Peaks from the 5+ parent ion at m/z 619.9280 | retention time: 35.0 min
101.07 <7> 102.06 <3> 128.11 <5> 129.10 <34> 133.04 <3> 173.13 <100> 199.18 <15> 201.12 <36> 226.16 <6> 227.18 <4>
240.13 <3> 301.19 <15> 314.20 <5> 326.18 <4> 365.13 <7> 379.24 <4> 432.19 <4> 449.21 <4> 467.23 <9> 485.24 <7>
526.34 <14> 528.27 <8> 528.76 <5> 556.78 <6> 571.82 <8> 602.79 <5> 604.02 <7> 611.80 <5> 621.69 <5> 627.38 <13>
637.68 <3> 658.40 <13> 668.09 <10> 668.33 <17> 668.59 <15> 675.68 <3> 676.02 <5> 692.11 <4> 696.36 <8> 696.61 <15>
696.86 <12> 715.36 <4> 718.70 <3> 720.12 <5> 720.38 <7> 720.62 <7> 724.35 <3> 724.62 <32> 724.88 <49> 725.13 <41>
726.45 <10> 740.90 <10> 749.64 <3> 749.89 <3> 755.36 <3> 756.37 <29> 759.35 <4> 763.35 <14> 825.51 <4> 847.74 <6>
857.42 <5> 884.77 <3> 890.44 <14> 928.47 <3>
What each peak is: 102.06 -> E immonium | 129.10 -> y1-H2O | 173.13 -> a2 | 201.12 -> b2 | 301.19 -> y3 | 314.20 -> b3 | 526.34 -> y5 | 627.38 -> y6 | 675.68 -> y19+++ | 676.02 -> y19+++ isotope | 718.70 -> y20+++ | 726.45 -> y7 | 740.90 -> y14++ | 825.51 -> y8 | 847.74 -> y23+++ | 890.44 -> y24+++
Candidate: TVIIKEEEEDTAEKPGKEEDVVTPKPGK
ID confidence: 90%
Modified residues: none | Theoretical neutral mass: 3094.5922 Da | Error: +3.7 ppm | Explained intensity: 38% | Protein: Mediator of DNA damage checkpoint protein 1 (MDC1, Q14676) | Taxon: Homo sapiens | Measured neutral mass: 3094.604 Da

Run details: Material from Homo sapiens was analysed. Proteins were subjected to digestion with trypsin. Fragmentation was carried out by HCD.